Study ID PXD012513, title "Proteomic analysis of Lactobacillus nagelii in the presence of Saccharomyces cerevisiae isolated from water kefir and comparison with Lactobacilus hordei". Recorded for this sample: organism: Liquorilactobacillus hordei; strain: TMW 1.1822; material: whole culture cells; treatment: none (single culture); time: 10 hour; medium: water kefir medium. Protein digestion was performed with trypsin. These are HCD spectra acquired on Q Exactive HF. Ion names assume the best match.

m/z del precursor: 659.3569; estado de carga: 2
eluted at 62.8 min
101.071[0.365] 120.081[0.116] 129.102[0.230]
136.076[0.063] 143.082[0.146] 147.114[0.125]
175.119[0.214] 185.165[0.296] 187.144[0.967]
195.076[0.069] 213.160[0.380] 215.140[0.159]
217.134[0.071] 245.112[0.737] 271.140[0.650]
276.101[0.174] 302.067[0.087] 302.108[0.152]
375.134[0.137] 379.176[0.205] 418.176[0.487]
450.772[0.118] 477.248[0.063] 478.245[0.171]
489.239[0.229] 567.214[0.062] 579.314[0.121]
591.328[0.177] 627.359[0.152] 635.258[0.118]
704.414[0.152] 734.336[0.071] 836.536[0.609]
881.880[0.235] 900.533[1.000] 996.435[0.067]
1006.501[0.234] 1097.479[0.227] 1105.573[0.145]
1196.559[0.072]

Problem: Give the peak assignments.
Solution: 175.119 [y_1]; 379.176 [y_3]; 478.245 [y_4]; 591.328 [y_5]; 704.414 [y_6]; 900.533 [y_8]; 450.772 [y_8++]; 143.082 [b_2]; 271.140 [b_3]; 418.176 [b_4]; 836.536 [y_8-CH4SO]; 627.359 [p-CH4SO++]; 101.071 [Q immonium]

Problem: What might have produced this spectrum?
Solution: AAQM(ox)PVLLVGM(ox)R
Confidence in the match: 0.99

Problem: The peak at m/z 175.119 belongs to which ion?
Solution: m/z 175.119 = y_1; the last residue (R), charge 1+.